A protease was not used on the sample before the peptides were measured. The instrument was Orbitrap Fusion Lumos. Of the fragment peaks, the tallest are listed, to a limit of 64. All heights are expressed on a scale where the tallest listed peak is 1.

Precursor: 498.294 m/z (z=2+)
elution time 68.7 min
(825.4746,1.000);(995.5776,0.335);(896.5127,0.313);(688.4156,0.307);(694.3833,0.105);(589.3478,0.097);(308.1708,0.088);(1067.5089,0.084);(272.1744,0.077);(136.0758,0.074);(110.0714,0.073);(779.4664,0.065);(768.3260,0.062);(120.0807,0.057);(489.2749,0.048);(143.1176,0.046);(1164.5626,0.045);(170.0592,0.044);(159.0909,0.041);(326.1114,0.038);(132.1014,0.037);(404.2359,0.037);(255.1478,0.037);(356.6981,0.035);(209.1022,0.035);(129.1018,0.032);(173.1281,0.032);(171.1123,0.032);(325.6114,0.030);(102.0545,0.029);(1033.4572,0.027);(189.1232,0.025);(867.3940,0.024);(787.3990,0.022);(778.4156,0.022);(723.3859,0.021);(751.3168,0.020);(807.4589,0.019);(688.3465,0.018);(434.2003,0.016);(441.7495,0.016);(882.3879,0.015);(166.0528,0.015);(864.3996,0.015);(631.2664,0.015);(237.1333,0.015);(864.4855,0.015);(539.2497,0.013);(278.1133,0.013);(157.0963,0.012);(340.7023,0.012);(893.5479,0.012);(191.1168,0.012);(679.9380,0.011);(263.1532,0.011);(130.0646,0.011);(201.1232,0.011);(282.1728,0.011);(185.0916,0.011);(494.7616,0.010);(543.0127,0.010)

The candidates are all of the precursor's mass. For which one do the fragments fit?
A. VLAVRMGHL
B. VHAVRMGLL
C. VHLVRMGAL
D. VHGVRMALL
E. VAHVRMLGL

E, sequence VAHVRMLGL.

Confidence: 99%
Peak identities: y1 at 132.1014; y2 at 189.1232; y5 at 589.3478; y6 at 688.4156; y7 at 825.4746; y8 at 896.5127; b2 at 171.1123; b3 at 308.1708; b5(2+) at 282.1728; b6 at 694.3833; b7 at 807.4589; b7(2+) at 404.2359; b8 at 864.4855; a2 at 143.1176; a7 at 779.4664; prec at 995.5776; int. AH at 209.1022; int. HV at 237.1333; Imm-H at 110.0714